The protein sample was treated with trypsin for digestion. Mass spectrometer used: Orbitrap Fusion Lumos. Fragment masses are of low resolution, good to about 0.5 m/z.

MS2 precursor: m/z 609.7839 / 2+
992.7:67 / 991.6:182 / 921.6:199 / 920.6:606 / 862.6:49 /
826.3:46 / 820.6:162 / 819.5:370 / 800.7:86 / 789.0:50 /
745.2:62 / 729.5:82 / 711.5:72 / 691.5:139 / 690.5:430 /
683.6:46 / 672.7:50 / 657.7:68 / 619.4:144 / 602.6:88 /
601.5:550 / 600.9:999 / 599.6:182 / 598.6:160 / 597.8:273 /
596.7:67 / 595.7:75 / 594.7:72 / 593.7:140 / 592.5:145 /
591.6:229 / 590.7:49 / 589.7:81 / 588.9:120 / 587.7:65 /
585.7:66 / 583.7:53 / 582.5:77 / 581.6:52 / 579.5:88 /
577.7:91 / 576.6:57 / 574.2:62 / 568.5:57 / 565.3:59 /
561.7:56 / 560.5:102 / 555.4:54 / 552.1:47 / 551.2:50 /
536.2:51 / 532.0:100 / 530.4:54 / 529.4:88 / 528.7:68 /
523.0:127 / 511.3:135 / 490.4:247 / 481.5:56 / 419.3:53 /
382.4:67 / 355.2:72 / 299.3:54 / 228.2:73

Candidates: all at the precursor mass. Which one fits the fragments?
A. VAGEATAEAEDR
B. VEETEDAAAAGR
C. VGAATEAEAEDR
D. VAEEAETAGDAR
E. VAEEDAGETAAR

VGAATEAEAEDR, listed as C. Match counts for b and y ions: 11 for A, 1 for B, 14 for C, 2 for D and 2 for E.

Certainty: 99%
Assignments: 419.3 is y3; 490.4 is y4; 619.4 is y5; 690.5 is y6; 819.5 is y7; 920.6 is y8; 991.6 is y9; 532.0 is y10++; 560.5 is y11++; 228.2 is b3; 299.3 is b4; 529.4 is b6; 729.5 is b8; 382.4 is b5-H2O; 511.3 is b6-H2O; 582.5 is b7-H2O; 711.5 is b8-H2O; 600.9 is precursor-H2O++; 691.5 is y6 iso1; 820.6 is y7 iso1; 921.6 is y8 iso1; 992.7 is y9 iso1